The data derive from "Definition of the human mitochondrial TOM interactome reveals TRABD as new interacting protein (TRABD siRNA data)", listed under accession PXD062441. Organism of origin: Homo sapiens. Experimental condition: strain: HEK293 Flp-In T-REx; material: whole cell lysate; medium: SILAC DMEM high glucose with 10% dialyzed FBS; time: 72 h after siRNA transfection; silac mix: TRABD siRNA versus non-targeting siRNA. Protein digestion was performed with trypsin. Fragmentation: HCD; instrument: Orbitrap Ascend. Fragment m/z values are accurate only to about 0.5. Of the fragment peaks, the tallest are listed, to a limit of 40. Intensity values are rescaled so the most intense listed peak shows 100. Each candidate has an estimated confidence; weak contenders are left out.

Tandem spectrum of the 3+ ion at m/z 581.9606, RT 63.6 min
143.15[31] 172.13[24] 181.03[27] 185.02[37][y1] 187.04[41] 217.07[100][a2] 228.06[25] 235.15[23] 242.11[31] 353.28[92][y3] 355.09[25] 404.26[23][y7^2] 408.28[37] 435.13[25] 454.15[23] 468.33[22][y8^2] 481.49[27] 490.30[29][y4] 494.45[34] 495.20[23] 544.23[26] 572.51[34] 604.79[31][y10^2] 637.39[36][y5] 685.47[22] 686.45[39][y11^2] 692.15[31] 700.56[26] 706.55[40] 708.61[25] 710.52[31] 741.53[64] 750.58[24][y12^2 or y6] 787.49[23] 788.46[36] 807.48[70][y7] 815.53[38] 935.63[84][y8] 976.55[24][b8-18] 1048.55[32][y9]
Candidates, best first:
- MLQYC(cam)LQGLFHPAR(+10) [99%]
Modifications: carbamidomethylation on C5 and a heavy SILAC label on R14; Elemental formula: C72[13C]6H120N18[15N]4O19S2; Calculated mass: 1742.8624 Da; Mass error: -1.4 ppm; Explained intensity: 45%; Bonds covered: 9 of 13; Protein match: Splicing factor 3B subunit 1 (SF3B1, O75533); Residues: 1246-1259; Observed mass: 1742.860 Da; Residues the ladder does not order: M1-Q3, G8-L9, P12-A13